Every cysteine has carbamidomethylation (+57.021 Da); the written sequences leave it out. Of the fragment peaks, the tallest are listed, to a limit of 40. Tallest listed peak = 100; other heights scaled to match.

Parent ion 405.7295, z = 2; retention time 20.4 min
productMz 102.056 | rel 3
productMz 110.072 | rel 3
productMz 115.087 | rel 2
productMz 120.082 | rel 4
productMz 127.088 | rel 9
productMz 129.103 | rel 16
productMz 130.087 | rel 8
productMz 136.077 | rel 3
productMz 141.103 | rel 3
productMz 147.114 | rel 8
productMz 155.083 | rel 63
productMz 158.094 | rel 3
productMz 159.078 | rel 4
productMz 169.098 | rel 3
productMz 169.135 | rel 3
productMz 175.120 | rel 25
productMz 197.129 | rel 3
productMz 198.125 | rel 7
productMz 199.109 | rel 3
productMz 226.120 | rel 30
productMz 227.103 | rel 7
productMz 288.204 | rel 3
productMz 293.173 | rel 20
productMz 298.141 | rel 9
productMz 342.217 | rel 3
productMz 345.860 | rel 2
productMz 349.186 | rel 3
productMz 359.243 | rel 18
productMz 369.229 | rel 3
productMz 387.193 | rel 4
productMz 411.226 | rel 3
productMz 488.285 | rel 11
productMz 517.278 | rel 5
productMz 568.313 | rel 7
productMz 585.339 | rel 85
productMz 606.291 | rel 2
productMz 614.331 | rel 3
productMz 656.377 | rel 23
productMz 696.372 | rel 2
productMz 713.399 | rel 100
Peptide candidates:
- PGAPEALR (confidence 99%)
PTMs: none | Formula: C35H59N11O11 | Mass error: +6.0 ppm | Explained intensity: 85% | Bond coverage: 7 of 7 | Precursor neutral mass: 809.444 Da | Specificity: one end was not made by the enzyme | Order not fixed by the main ion series: none
Peak annotations:
m/z 713.40: y7
m/z 585.34: y5
m/z 155.08: b2
m/z 226.12: b3
m/z 175.12: y1
m/z 656.38: y6
m/z 293.17: y5(2+)
m/z 359.24: y3
m/z 488.29: y4
m/z 298.14: int(APE)
m/z 127.09: a2
m/z 568.31: y5-NH3
m/z 198.13: a3
m/z 227.10: int(PE)
m/z 199.11: int(PE-CO)
m/z 158.09: y1-NH3
m/z 102.06: Imm-E
m/z 342.22: y3-NH3
m/z 411.23: int(PEAL)
m/z 288.20: y2
m/z 141.10: int(AP-CO)
m/z 169.10: int(AP)
m/z 696.37: y7-NH3

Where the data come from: The sample: run type: standard; material: synthetic tryptic peptide pool. For these measurements the instrument was Orbitrap Fusion ETD and fragmentation was done by HCD. Origin: chemical peptide synthesis.